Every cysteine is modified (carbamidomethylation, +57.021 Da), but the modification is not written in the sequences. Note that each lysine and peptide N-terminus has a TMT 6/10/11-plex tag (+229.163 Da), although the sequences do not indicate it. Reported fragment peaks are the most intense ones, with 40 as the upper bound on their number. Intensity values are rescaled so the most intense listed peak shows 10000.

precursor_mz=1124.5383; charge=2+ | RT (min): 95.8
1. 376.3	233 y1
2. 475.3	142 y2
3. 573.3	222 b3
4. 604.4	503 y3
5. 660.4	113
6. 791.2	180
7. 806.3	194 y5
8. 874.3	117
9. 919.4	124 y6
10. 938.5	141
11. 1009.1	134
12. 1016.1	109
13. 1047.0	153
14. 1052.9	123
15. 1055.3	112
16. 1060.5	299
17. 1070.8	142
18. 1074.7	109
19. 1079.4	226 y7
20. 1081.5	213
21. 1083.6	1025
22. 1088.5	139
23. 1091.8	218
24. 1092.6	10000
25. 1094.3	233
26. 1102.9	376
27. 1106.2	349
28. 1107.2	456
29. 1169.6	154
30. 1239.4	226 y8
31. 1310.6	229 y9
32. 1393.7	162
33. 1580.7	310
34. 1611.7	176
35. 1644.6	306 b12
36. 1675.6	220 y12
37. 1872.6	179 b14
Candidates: {"TLESMM[Oxidation]ACCLSDEVK": 0.75, "TLESM[Oxidation]MACCLSDEVK": 0.15}
Measured neutral mass: 2247.062 Da

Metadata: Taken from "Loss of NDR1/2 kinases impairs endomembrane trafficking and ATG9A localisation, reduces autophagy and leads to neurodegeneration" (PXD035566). The material is from Mus musculus. Recorded for this sample: strain: C57BL/6J background; material: hippocampus; time: postnatal day 20; extract: total proteome (phospho-enrichment flow-through), high-pH reversed-phase fraction; tmt mix: 5 control and 5 Ndr1/2 double knockout hippocampi; fraction: high-pH fraction 4. Digestion protease: trypsin. The instrument in this experiment was Orbitrap Eclipse; ions were fragmented by CID. Fragments were measured at unit resolution, so match them within 0.5 m/z.